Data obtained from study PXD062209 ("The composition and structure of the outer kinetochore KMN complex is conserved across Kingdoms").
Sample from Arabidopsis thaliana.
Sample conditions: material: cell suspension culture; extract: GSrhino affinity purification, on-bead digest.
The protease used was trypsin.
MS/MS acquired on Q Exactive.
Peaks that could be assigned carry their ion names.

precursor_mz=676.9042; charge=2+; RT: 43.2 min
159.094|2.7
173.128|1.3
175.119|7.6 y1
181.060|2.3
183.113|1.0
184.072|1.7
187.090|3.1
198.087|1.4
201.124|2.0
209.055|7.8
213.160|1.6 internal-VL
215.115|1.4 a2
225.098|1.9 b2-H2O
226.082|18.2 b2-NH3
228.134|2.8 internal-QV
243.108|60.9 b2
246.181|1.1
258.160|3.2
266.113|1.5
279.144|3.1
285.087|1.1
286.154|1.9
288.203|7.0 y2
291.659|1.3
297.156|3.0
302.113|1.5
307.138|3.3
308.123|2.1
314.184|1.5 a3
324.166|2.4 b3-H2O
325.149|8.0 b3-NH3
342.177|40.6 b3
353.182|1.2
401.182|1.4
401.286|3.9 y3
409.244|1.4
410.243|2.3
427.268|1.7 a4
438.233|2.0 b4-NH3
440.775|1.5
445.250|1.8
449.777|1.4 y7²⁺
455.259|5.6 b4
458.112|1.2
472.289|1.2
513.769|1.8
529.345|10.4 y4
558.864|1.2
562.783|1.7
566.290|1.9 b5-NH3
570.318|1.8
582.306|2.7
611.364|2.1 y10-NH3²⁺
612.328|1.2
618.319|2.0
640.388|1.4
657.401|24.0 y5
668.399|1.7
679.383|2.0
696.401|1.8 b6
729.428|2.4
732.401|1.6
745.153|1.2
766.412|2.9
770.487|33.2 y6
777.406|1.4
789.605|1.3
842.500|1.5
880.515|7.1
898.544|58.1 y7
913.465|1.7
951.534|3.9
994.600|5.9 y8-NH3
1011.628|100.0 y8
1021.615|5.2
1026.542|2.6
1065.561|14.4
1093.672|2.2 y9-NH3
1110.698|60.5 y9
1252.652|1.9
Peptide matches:
#1 NQVLQLQQILR (0.99)
Modified residues: none
Elemental formula: C59H105N19O17
Calculated monoisotopic mass: 1351.7936 Da
Mass error: +0.2 ppm
Bond coverage: 9 of 10
Precursor neutral mass: 1351.794 Da
Order not shown by the fragments: N1-Q2